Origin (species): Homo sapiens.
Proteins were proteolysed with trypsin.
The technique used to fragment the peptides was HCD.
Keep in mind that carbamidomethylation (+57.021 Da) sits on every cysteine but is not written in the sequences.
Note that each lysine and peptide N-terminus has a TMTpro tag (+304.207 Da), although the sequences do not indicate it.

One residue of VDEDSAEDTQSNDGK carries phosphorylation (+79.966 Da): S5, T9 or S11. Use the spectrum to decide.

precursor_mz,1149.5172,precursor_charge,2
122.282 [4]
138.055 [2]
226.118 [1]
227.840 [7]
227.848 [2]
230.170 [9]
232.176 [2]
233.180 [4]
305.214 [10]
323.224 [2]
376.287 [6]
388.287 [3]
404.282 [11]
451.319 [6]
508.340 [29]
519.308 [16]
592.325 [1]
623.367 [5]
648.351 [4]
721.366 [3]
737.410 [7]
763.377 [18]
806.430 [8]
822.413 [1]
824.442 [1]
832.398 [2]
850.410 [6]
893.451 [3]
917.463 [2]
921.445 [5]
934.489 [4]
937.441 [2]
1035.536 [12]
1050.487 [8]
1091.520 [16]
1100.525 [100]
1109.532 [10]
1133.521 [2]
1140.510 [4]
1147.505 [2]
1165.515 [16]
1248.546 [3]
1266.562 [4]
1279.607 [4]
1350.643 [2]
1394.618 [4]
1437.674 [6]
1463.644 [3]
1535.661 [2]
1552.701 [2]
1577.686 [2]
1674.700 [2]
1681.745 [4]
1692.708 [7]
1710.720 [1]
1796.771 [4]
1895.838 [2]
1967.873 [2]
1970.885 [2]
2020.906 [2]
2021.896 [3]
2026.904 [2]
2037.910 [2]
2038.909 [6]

S11, not T9, is consistent with b9+ at 1266.562 and b10+ at 1394.618. What is seen for b5+ at 850.410, b7+ at 1050.487 and b8+ at 1165.515 fits S11 and does not fit S5. With the modification at S11, the peptide reads VDEDSAEDTQS[Phospho]NDGK.

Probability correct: 99%
Assigned peaks:
m/z 305.214: intact tag
m/z 376.287: a1+
m/z 404.282: b1+
m/z 451.319: y1+
m/z 508.340: y2+
m/z 519.308: b2+
m/z 623.367: y3+
m/z 648.351: b3+
m/z 737.410: y4+
m/z 763.377: b4+
m/z 806.430: y5-H3PO4+
m/z 822.413: a5+
m/z 832.398: b5-H2O+
m/z 850.410: b5+
m/z 893.451: a6+
m/z 921.445: b6+
m/z 934.489: y6-H3PO4+
m/z 1035.536: y7-H3PO4+
m/z 1050.487: b7+
m/z 1100.525: prec-H3PO4++
m/z 1133.521: y7+
m/z 1140.510: prec-H2O++
m/z 1147.505: b8-H2O+
m/z 1165.515: b8+
m/z 1248.546: y8+
m/z 1266.562: b9+
m/z 1279.607: y9-H3PO4+
m/z 1350.643: y10-H3PO4+
m/z 1394.618: b10+
m/z 1437.674: y11-H3PO4+
m/z 1463.644: b11-H3PO4+
m/z 1535.661: y11+
m/z 1552.701: y12-H3PO4+
m/z 1577.686: b12-H3PO4+
m/z 1681.745: y13-H3PO4+
m/z 1692.708: b13-H3PO4+
m/z 1796.771: y14-H3PO4+